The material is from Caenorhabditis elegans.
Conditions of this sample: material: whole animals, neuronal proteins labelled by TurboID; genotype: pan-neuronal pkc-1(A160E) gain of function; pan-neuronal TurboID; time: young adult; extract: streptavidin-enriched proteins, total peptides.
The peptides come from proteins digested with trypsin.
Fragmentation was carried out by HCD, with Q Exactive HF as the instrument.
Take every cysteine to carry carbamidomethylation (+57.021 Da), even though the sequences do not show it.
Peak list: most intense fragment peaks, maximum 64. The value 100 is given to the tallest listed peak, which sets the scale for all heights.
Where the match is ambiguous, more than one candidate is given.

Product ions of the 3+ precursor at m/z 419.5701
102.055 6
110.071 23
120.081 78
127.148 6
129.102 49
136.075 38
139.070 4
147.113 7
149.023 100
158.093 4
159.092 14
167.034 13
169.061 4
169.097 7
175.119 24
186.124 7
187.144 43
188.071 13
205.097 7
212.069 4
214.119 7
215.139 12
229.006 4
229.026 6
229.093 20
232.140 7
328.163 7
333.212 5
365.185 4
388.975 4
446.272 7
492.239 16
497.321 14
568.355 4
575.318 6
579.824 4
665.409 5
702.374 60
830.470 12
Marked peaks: 175.12 is y1 +R | 492.24 is y3 +WM | 702.37 is y5 +PI | 830.47 is y6 +K | 214.12 is b2 +VN | 328.16 is b3 +N | 158.09 is y1-NH3 | 186.12 is a2 | 159.09 is Imm-W
Best match: VNNVKPIWMR (confident)
Calculated mass: 1255.6859 Da
Mass error: +2.0 ppm
Backbone bonds with an ion: 6 of 9
Protein: Endoplasmin homolog (enpl-1, Q22235)
Order not fixed by the main ion series: V1-N2, P6-I7, W8-M9